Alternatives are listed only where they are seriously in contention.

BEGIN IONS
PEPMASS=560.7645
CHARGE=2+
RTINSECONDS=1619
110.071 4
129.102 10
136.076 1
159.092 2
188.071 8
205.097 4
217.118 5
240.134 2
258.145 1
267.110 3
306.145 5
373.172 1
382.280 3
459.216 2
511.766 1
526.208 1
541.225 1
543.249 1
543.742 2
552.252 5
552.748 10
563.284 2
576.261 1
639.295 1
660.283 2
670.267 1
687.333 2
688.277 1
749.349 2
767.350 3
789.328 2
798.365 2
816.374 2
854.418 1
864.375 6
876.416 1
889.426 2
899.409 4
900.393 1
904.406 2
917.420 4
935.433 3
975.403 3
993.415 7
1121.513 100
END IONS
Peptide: HEMQIQHPT
Confidence: probable, 90%
Modifications: none
Elemental formula: C47H73N15O15S
Mass error: +1.2 ppm
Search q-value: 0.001
Measured neutral mass: 1119.514 Da
Residues the ladder does not order: H1-E2, M3-Q4, P8-T9
Fragment assignments:
110.071  immonium H
217.118  y2
267.110  b2
526.208  b4
552.252  prec-NH3++
639.295  b5
767.350  b6
854.418  y7
876.416  a7
904.406  b7
Looks chimeric with: KEDGEKETW/2 at m/z 561.26, with y1 205.097, b2 258.145, y2 306.145, b3 373.172, y4 563.284, b6 687.333, y6 749.349, b7 816.374, y7 864.375, b8 917.420, y8 993.415

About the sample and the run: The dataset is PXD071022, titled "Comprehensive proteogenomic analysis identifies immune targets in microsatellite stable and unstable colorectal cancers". Source species: Homo sapiens. Experimental condition: material: primary tumor tissue (large intestine); clinical group: colorectal adenocarcinoma; extract: HLA class I peptides (W6/32 immunoprecipitation). The experiment did not involve protease digestion of the sample. Spectra were acquired on Orbitrap Ascend.